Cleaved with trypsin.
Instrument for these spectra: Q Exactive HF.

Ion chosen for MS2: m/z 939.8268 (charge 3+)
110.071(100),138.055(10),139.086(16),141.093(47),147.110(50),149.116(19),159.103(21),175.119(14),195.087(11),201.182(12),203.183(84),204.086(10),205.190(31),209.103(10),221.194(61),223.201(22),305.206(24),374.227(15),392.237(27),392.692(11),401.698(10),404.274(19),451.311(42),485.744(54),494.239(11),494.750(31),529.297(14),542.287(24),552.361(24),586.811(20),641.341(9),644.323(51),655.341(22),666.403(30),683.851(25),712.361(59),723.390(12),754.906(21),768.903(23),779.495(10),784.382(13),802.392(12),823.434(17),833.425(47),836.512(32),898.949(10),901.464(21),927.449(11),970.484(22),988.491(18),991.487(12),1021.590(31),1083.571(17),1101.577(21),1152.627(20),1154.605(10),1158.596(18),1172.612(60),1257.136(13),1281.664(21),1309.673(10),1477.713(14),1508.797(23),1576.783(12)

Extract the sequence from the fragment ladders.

Since the precursor at m/z 939.8268 has charge 3+, its neutral mass is 2816.459 Da.

y ions, from the C-terminus, starting at water plus a proton (19.018):
y1 451.311: +432.293 = K(+304.21)
y2 552.361: +101.050 = T
y3 666.403: +114.042 = N
y4 779.495: +113.092 = L/I
y5 836.512: +57.017 = G
y7 1021.590: +185.078 = perhaps A + N, or G + Q (order unknown)
y8 1152.627: +131.037 = M
y9 1281.664: +129.037 = E
y? 1508.797: +227.133 = perhaps A + R, or L/I + N, or Q + V (order unknown)
Remainder from the last y ion to MH+: 1308.67 = a gap, not read here

Start at 1.007 (a proton) and follow the b series from the N-terminus:
b1 392.237: +391.230 = S with the terminal +304.21
b2 529.297: +137.060 = H
b3 644.323: +115.026 = D
b5 802.392: +158.069 = perhaps A + S, or G + T (order unknown)
b6 901.464: +99.072 = V
b7 988.491: +87.027 = S
b8 1101.577: +113.086 = L/I
b9 1172.612: +71.035 = A
b10 1309.673: +137.061 = H

Combined: [+304.2054]-SHD<158.069>VSLAH<227.133>EM<185.078>GLNTK[+304.2054]. These steps give only the mass of each gap. Each L may be isoleucine.

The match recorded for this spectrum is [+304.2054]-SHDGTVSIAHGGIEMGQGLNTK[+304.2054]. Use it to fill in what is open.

- GT: calculated 158.069, observed 158.069
- GGI: calculated 227.127, observed 227.133
- GQ: calculated 185.080, observed 185.078
Total: 2816.470 Da calculated, 2816.459 Da from the precursor.

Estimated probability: 99%
Annotated peaks:
110.07: Imm-H
195.09: internal HG
209.10: internal AH
392.24: b1
392.69: b5-H2O^2
401.70: b5^2
451.31: y1
485.74: b7-H2O^2
494.75: b7^2
529.30: b2
542.29: b8-H2O^2
552.36: y2
586.81: b9^2
641.34: y9^2
644.32: b3
655.34: b10^2
666.40: y3
683.85: b11^2
712.36: b12^2
754.91: y12^2
768.90: b13^2
779.50: y4
784.38: b5-H2O
802.39: b5
823.43: y13^2
833.43: b14^2
836.51: y5
898.95: b15^2
901.46: b6
927.45: b16^2
970.48: b7-H2O
988.49: b7
991.49: b17^2
1021.59: y7
1083.57: b8-H2O
1101.58: b8
1152.63: y8
1154.61: b9-H2O
1172.61: b9
1281.66: y9
1309.67: b10
1508.80: y12